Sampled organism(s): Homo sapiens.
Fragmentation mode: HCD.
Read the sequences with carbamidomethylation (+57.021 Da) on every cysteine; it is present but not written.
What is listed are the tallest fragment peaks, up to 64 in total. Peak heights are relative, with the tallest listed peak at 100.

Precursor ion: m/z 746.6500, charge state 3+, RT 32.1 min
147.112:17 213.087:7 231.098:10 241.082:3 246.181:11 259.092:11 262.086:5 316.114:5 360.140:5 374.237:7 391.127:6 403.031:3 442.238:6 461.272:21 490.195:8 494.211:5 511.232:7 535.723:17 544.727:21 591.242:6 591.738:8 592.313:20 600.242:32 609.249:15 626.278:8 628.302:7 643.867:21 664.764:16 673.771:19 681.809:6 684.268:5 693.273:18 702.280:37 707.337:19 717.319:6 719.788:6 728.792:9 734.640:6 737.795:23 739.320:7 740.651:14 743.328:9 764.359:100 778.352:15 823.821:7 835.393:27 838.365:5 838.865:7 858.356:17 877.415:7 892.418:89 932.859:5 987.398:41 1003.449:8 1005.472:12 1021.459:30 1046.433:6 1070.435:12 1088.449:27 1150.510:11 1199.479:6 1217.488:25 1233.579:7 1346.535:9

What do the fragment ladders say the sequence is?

In neutral form, the 3+ precursor at m/z 746.6500 has a mass of 2236.928 Da.

y fragments, read from the C-terminus, starting with one water and one proton (19.018):
y1 147.112: +128.094 = K
y2 246.181: +99.069 = V
y3 374.237: +128.056 = Q
y4 461.272: +87.035 = S
y5 592.313: +131.041 = M
y6 707.337: +115.024 = D
y7 764.359: +57.022 = G
y8 835.393: +71.034 = A
y9 892.418: +57.025 = G
y10 1021.459: +129.041 = E
y11 1150.510: +129.051 = E
From the last y ion to the whole peptide (MH+): 1087.43 = residues not identified by this step

With a proton (1.007) as the starting point, the b ladder from the N-terminus reads:
b? 442.238: +441.231 = residues not identified by this step
b? 628.302: +186.064 = a gap (could be W, or A + D, or E + G, in either order)
b? 743.328: +115.026 = D
b? 858.356: +115.028 = D
b? 987.398: +129.042 = E
b? 1088.449: +101.051 = T
b? 1217.488: +129.039 = E
b? 1346.535: +129.047 = E

Together the steps give (441.231 Da)(186.064 Da)DDETEEGAGDMSQVK, with each open stretch written as its mass.

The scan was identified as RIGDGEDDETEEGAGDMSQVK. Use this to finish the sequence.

The gap of 441.231 is RIGD, calculated 441.234.
The gap of 186.064 is GE, calculated 186.064.
Total: 2236.939 Da calculated, 2236.928 Da from the precursor.

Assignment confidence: firm, 99%
Interpreted peaks: y1+ (147.112), internal-ET-H2O (213.087), internal-ET (231.098), internal-EE-H2O (241.082), y2+ (246.181), internal-EE (259.092), internal-EEG (316.114), internal-ETE (360.140), y3+ (374.237), internal-GDMS (391.127), b4+ (442.238), y4+ (461.272), y10++ (511.232), b10-H2O++ (535.723), b10++ (544.727), y5+ (592.313), b11-H2O++ (600.242), b11++ (609.249), y12++ (626.278), b6+ (628.302), b12-H2O++ (664.764), b12++ (673.771), b13-H2O++ (693.273), b13++ (702.280), y6+ (707.337), b14-H2O++ (728.792), b14++ (737.795), prec-H2O+++ (740.651), b7+ (743.328), y7+ (764.359), b16++ (823.821), y8+ (835.393), b8+ (858.356), y9+ (892.418), b18++ (932.859), b9+ (987.398), y10-H2O+ (1003.449), y10+ (1021.459), b20++ (1046.433), b10-H2O+ (1070.435), b10+ (1088.449), y11+ (1150.510), b11-H2O+ (1199.479), b11+ (1217.488), b12+ (1346.535)